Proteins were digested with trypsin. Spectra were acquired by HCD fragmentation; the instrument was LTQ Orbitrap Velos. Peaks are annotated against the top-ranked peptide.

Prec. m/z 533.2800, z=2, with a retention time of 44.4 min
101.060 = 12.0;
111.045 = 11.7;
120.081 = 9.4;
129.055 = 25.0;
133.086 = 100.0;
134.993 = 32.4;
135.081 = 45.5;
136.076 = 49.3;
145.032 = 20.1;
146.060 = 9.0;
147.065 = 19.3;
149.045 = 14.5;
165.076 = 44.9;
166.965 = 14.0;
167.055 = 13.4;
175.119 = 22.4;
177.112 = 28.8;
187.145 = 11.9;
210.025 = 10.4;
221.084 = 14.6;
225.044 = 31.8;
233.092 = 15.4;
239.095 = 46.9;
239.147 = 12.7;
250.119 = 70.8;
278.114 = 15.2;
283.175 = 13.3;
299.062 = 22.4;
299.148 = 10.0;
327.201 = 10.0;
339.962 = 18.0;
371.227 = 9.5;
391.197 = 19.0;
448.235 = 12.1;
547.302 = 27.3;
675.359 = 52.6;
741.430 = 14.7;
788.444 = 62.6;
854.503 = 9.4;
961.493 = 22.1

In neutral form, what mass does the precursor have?
From (m/z − 1.00728) × 2 we get 1064.545 Da.

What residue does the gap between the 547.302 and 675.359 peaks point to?
The observed gap, 128.057, agrees with the residue mass of glutamine (Q), 128.059.

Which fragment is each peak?
175.119: y1 +R
448.235: y3 +C[+57.0215]L
547.302: y4 +V
675.359: y5 +Q
788.444: y6 +L
278.114: b2 +NY
391.197: b3 +L
250.119: a2
136.076: Imm-Y

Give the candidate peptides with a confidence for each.
NYLQVC[+57.0215]LR
Reliability: 0.99

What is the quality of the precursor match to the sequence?
The calculated m/z equals 533.2791; accordingly, the error equals +1.6 ppm.